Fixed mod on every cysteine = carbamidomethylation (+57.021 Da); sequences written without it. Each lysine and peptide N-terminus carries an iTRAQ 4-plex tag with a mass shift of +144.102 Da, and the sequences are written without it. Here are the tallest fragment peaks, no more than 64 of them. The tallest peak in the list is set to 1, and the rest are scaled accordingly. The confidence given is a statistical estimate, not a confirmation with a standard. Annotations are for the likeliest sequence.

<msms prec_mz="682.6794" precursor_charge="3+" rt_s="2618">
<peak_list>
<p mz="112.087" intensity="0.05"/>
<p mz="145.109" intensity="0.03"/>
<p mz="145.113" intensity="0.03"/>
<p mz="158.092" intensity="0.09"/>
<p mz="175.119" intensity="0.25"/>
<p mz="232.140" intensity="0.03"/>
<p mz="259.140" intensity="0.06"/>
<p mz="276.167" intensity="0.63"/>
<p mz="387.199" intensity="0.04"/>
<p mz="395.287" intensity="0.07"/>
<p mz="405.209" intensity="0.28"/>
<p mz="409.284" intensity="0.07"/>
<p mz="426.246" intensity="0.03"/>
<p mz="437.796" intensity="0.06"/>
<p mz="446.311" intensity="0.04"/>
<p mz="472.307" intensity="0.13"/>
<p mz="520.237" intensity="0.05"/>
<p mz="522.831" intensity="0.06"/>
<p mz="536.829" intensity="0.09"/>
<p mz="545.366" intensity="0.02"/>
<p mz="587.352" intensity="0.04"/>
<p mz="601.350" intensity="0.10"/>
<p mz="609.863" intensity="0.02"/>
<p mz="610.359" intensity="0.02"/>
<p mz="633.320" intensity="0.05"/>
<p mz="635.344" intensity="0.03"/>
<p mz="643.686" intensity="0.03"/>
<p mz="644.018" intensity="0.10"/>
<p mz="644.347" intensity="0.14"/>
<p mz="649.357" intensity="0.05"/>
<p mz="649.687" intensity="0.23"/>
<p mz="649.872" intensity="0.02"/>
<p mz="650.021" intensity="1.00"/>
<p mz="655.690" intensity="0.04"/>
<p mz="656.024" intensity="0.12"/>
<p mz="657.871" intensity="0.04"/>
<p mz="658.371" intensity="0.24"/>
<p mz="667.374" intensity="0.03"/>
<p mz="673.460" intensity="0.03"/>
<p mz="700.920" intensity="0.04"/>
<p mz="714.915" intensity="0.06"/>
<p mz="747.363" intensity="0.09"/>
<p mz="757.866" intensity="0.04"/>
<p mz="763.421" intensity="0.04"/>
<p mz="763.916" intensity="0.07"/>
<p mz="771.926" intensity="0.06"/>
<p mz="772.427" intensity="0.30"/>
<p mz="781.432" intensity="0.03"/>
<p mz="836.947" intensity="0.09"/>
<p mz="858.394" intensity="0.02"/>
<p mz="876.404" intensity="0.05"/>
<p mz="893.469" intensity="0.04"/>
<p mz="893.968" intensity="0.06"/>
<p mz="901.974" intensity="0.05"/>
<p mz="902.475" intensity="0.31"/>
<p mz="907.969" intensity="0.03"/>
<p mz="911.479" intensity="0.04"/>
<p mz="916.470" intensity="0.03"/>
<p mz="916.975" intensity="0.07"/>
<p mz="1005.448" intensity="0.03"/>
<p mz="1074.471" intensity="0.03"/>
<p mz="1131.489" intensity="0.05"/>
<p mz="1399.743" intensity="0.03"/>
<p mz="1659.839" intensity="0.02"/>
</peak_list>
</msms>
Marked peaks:
  175.119 y1 +R
  276.167 y2 +T
  405.209 y3 +E
  520.237 y4 +D
  633.320 y5 +L
  747.363 y6 +N
  876.404 y7 +E
  1005.448 y8 +E
  545.366 b2 +KQ
  409.284 b3^2 +K
  437.796 b4^2 +G
  158.092 y1-17
  259.140 y2-17
  387.199 y3-18
  858.394 y7-18
  1074.471 y9-98
  1131.489 y10-98
  472.307 b5-98^2
  536.829 b6-98^2
  601.350 b7-98^2
  658.371 b8-98^2
  714.915 b9-98^2
  772.427 b10-98^2
  836.947 b11-98^2
  650.021 parent-98^3
  112.087 imm(R-17)
  145.109 cleaved tag
Peptide candidates:
1) KQKGS[Phospho]EENLDETR, probability 99%
Chemical formula: C73[13C]9H141N23[15N]3O32P; Calculated monoisotopic mass: 2045.0156 Da; Cleavages seen: 11 of 12; Protein match: Alpha-adducin (Add1, Q9QYC0); Protein positions: 582-594; Taxon: Mus musculus; Precursor neutral mass: 2045.016 Da; Residues whose order the peaks leave open: K1-Q2

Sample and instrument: The sample was obtained from Mus musculus. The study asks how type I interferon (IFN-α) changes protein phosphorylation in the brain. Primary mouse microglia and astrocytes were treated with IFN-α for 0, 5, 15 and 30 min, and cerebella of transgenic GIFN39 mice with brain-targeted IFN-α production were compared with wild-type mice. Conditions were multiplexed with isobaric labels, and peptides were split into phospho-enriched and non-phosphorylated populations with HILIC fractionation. Sample conditions: material: primary astrocytes; extract: singly phosphorylated peptides; fraction: 2. Proteins were proteolysed with trypsin. Acquisition was done on Q Exactive.